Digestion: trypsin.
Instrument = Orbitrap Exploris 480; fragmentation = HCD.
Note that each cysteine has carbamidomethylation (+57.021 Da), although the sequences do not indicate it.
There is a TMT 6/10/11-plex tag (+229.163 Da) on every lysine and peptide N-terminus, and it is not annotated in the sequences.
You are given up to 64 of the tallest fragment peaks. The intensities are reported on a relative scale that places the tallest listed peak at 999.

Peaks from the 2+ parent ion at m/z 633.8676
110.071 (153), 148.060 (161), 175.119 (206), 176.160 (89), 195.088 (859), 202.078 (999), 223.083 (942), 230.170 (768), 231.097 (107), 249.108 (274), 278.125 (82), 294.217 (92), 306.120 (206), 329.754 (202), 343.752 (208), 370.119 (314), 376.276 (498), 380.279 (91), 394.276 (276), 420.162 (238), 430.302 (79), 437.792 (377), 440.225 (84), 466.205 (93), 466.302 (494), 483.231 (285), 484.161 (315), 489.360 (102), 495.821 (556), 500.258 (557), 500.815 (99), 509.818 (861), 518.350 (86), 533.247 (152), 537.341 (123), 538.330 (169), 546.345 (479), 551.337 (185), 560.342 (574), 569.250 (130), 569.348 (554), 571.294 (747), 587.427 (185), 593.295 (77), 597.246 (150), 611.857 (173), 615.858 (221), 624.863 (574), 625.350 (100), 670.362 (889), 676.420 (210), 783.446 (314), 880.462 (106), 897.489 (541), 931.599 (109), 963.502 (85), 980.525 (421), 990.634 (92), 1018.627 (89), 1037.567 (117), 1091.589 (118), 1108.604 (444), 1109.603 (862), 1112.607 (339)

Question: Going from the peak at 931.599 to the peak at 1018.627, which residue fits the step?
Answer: A residue mass of 87.032, that of serine (S), matches the observed gap of 87.028.

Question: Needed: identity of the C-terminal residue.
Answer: Glutamate (E).

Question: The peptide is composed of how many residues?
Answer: 8 residues in total.

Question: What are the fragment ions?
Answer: y1 148.060, y2 249.108, b1 587.427, b4^2 437.792, b5 931.599, b5^2 466.302, b6 1018.627, b6^2 509.818, b7^2 560.342, y2-18 231.097, b6-18^2 500.815, b7-18^2 551.337, a6 990.634, p-18^2 624.863, p-17^2 625.350, cleaved tag 230.170

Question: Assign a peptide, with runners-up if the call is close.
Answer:
- KVTSGSTE | almost certain, 98%

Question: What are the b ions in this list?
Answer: b1, b4, b5, b6 and b7.

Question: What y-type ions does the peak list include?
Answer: y1 and y2.

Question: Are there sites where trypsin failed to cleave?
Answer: 1; cleavage was missed after K1.